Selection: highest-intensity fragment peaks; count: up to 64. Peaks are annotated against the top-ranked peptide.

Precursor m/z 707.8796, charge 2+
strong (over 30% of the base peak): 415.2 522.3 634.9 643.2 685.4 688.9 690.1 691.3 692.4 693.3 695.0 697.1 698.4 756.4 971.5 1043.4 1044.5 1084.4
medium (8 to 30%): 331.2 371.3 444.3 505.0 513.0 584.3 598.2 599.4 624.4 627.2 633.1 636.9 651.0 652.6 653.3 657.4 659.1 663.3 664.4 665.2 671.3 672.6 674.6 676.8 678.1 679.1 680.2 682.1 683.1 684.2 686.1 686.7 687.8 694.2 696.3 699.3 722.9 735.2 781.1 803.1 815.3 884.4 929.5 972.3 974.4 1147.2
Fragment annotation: [(415.2, "y3 +FSR[+6.0201]"), (643.2, "y5 +DL"), (756.4, "y6 +L"), (884.4, "y7 +Q"), (971.5, "y8 +S"), (1084.4, "y9 +L"), (636.9, "y11^2 +GM"), (331.2, "b4"), (444.3, "b5 +L"), (659.1, "b7 +SQ"), (698.4, "precursor-H2O^2"), (972.3, "y8 M+1")]
Sequence: AAGMLSQLDLFSR[+6.0201], 99%
Mods: a heavy SILAC label on R13
Formula: C55[13C]6H101N17O19S
Calculated mass: 1413.7382 Da
Error: +4.6 ppm
Share of listed intensity explained: 20%
Source protein: Immunoglobulin-binding protein 1 (Igbp1, Q61249)
Position in protein: 53-65
Protein's organism: Mus musculus
Measured neutral mass: 1413.745 Da
Residues the ladder does not order: G3-M4, D9-L10, F11-R13

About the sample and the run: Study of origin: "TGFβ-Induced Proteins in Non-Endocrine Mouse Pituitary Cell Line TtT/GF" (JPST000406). Sampled organism(s): Mus musculus. Experimental condition: strain: TtT/GF; material: cultured cells; silac mix: vehicle (light) and SB431542 TGFβ receptor I inhibitor (heavy); fraction: fraction 13. Proteins were cut into peptides with trypsin. The instrument in this experiment was LTQ Orbitrap. Fragments were measured at unit resolution, so match them within 0.5 m/z.